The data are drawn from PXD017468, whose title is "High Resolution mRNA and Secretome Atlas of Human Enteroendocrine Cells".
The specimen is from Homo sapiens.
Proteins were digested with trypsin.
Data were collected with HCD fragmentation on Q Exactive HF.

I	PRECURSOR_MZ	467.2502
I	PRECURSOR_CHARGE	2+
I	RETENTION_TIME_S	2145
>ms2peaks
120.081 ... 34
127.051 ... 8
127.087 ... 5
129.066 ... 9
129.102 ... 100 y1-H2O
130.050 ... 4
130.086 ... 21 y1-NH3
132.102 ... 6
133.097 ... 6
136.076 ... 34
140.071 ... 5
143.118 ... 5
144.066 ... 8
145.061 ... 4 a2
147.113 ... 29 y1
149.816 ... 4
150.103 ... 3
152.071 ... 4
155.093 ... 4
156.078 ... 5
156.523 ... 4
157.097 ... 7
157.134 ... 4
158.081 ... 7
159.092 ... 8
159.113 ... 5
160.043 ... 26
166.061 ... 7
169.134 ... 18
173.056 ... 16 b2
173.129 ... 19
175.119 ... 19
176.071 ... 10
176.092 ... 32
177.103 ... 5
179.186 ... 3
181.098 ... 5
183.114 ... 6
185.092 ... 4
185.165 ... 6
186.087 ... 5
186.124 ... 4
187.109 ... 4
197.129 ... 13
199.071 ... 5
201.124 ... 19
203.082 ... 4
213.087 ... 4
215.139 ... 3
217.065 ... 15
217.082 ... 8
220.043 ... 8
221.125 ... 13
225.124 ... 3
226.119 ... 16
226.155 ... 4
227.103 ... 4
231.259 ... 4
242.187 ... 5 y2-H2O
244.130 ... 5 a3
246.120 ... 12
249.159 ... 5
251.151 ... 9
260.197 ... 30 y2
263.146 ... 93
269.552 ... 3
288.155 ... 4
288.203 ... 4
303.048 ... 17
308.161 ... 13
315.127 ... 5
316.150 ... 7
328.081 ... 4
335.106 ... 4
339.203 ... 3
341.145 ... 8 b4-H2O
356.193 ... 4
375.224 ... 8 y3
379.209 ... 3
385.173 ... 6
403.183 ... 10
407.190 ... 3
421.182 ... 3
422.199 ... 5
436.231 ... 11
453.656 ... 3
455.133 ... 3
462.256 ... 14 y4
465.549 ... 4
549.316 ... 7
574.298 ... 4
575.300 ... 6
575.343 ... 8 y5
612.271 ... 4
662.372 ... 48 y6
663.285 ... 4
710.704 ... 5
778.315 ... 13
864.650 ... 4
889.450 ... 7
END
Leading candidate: DGVSISDLK
Posterior probability: 99%
Modified residues: none
Formula: C39H68N10O16
Theoretical neutral mass: 932.4815 Da
Precursor error: +4.7 ppm
Bond coverage: 7 of 8
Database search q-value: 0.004
Source protein: Replication protein A 70 kDa DNA-binding subunit (RPA1, P27694)
Position in protein: 423-431
Precursor neutral mass: 932.486 Da
Specificity: one end was not made by the enzyme